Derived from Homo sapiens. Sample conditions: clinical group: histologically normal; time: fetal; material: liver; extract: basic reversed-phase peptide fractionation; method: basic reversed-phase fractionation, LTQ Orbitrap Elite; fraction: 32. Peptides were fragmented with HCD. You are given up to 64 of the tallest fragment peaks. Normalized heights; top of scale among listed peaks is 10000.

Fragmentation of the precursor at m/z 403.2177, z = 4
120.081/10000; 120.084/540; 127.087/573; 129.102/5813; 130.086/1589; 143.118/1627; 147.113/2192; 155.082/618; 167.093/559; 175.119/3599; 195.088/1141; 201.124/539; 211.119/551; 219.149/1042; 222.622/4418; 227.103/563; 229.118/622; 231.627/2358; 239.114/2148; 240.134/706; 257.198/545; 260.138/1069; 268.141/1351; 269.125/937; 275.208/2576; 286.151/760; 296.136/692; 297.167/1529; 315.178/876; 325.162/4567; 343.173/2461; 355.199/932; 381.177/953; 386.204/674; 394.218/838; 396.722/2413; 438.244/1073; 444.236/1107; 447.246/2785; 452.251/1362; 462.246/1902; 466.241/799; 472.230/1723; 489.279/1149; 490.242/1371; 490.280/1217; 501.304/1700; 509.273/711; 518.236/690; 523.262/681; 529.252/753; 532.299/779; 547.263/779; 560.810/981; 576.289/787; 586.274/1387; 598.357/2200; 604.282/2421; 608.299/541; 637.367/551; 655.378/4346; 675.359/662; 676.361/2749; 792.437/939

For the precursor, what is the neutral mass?
The expression (m/z − 1.00728) × 4 evaluates to 1608.842 Da.

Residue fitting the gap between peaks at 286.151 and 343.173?
Here the gap is 57.022, a match for glycine (G) with its residue mass of 57.021.

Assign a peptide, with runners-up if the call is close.
1) ERGFGGITHGPPEKK | firm, 99%

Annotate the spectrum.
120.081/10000 imm F; 120.084/540 none; 127.087/573 internal GP-CO; 129.102/5813 y1-H2O; 130.086/1589 y1-NH3; 143.118/1627 none; 147.113/2192 y1; 155.082/618 internal GP; 167.093/559 internal HG-CO; 175.119/3599 none; 195.088/1141 internal HG; 201.124/539 none; 211.119/551 internal TH-CO; 219.149/1042 none; 222.622/4418 none; 227.103/563 internal PE; 229.118/622 none; 231.627/2358 none; 239.114/2148 internal TH; 240.134/706 none; 257.198/545 y2-H2O; 260.138/1069 none; 268.141/1351 b2-H2O; 269.125/937 b2-NH3; 275.208/2576 y2; 286.151/760 b2; 296.136/692 internal THG; 297.167/1529 none; 315.178/876 a3; 325.162/4567 b3-H2O; 343.173/2461 b3; 355.199/932 y10³⁺; 381.177/953 internal GPPE; 386.204/674 none; 394.218/838 none; 396.722/2413 y7²⁺; 438.244/1073 y8-H2O²⁺; 444.236/1107 none; 447.246/2785 y8²⁺; 452.251/1362 internal PPEK; 462.246/1902 a4; 466.241/799 none; 472.230/1723 b4-H2O; 489.279/1149 none; 490.242/1371 b4; 490.280/1217 none; 501.304/1700 y4; 509.273/711 none; 518.236/690 none; 523.262/681 none; 529.252/753 b5-H2O; 532.299/779 y10²⁺; 547.263/779 b5; 560.810/981 y11²⁺; 576.289/787 a6; 586.274/1387 b6-H2O; 598.357/2200 y5; 604.282/2421 b6; 608.299/541 none; 637.367/551 y6-H2O; 655.378/4346 y6; 675.359/662 none; 676.361/2749 none; 792.437/939 y7

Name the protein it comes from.
Very long-chain specific acyl-CoA dehydrogenase, mitochondrial (ACADVL, P49748), residues 285 to 299.

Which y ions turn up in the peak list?
y1, y2, y4, y5, y6, y7, y8, y10 and y11.

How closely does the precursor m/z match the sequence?
Using the theoretical m/z of 403.2166, one obtains an error of +2.8 ppm.

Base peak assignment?
You are looking at imm F at m/z 120.081, which corresponds to the immonium ion of phenylalanine.